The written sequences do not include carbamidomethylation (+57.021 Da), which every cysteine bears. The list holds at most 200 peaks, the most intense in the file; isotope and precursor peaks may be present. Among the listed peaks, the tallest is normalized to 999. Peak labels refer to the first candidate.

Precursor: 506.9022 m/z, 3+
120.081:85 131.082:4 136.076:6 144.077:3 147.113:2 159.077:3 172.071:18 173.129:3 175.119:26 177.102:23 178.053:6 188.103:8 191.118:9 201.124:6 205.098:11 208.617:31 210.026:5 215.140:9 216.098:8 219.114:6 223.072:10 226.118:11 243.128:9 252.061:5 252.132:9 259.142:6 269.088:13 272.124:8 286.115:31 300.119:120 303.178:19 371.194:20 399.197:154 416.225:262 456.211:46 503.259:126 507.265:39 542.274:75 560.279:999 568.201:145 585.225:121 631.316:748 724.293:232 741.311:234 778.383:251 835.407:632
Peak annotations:
120.081: imm F
144.077: a2
172.071: b2
175.119: y1
177.102: GF-CO internal
191.118: FA-CO internal
205.098: GF internal
208.617: y4^2+
216.098: AGS internal
219.114: FA internal
243.128: y5-H2O^2+
252.132: y5^2+
269.088: b3-NH3
286.115: b3
300.119: P[Oxidation]GE internal
303.178: y3
399.197: y4-NH3
416.225: y4
456.211: P[Oxidation]GEVG internal
503.259: y5
542.274: y6-H2O
560.279: y6
568.201: b6-NH3
585.225: b6
631.316: y7
724.293: b8-NH3
741.311: b8
778.383: y8
835.407: y9
Possible identities: {"NGNP[Oxidation]GEVGFAGSP[Oxidation]GAR": "moderate"}

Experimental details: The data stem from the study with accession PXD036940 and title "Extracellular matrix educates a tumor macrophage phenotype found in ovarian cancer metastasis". The specimen is from Homo sapiens. Decellularized tissue sections; ECM enriched, solubilized in 8 M urea, reduced, alkylated, Lys-C and trypsin digested; label-free nanoUPLC-MS/MS (Orbitrap), Mascot search. Conditions of this sample: clinical group: ovarian cancer metastasis; extract: ECM enrichment, urea solubilization, trypsin digest. Protein cleavage by trypsin. Source instrument: Q Exactive.